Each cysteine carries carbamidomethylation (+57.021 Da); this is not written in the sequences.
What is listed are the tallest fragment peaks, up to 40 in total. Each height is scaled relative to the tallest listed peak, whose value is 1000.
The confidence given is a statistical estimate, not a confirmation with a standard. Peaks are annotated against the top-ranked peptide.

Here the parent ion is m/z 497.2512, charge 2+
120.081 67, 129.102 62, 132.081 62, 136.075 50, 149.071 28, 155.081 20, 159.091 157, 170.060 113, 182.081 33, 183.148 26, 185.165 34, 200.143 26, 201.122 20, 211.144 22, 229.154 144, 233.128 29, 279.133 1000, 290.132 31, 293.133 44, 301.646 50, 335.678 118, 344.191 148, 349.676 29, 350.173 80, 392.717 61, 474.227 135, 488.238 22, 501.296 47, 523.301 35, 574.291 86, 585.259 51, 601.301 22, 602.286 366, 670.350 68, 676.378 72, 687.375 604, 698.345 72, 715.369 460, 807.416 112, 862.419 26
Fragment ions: y(1) +Y at 182.081, y(2) +P at 279.133, y(5) +RQI at 676.378, y(6) +M at 807.416, b(3) +WMR at 474.227, b(4) +Q at 602.286, b(4)++ at 301.646, b(5) +I at 715.369, b(4)-NH3 at 585.259, b(4)-NH3++ at 293.133, b(5)-NH3 at 698.345, b(5)-NH3++ at 349.676, a(2) at 290.132, a(4) at 574.291, a(5) at 687.375, IP-CO internal at 183.148, IP internal at 211.144, immonium Y at 136.075, immonium W at 159.091
Peptide call: WMRQIPY
Est. probability: 0.99
Chemical formula: C47H68N12O10S | Share of listed intensity explained: 73% | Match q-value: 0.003 | Taxon: Homo sapiens

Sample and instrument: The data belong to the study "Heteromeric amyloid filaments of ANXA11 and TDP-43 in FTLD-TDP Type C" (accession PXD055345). Source species: Homo sapiens. Digestion enzyme: chymotrypsin. Fragmentation: HCD; instrument: Q Exactive Plus.